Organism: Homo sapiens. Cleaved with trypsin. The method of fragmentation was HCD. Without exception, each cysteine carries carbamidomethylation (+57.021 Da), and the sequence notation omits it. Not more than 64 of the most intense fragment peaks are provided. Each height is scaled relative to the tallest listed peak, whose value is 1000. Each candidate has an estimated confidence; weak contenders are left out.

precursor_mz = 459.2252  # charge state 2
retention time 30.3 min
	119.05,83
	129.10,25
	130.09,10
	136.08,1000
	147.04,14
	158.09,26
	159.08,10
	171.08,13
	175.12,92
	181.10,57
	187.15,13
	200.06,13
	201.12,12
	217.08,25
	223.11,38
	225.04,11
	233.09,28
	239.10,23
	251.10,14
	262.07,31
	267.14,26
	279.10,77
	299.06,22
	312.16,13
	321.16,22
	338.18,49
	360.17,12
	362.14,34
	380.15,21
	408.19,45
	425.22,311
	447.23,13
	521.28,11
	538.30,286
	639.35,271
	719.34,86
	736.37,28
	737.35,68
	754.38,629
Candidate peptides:
1) YN[Deamidated]TISYR: confident, 99%
Mods: deamidation on N2 | Monoisotopic mass: 916.4290 Da | Precursor mass error: +7.4 ppm | Matched intensity: 86% | Backbone bonds with an ion: 6 of 6 | From protein: Ermin (ERMN, Q8TAM6) | Protein positions: 258-264 | Protein's organism: Homo sapiens | Precursor neutral mass: 916.436 Da
Identified fragments: y1 175.12 | y2 338.18 | y3 425.22 | y4 538.30 | y5 639.35 | y6 754.38 | b2 279.10 | b3 380.15 | y1-NH3 158.09 | y2-NH3 321.16 | y3-NH3 408.19 | y4-NH3 521.28 | y6-H2O 736.37 | y6-NH3 737.35 | b2-NH3 262.07 | b3-H2O 362.14 | a2 251.10 | internal IS 201.12 | internal N[Deamidated]T 217.08 | Imm-Y 136.08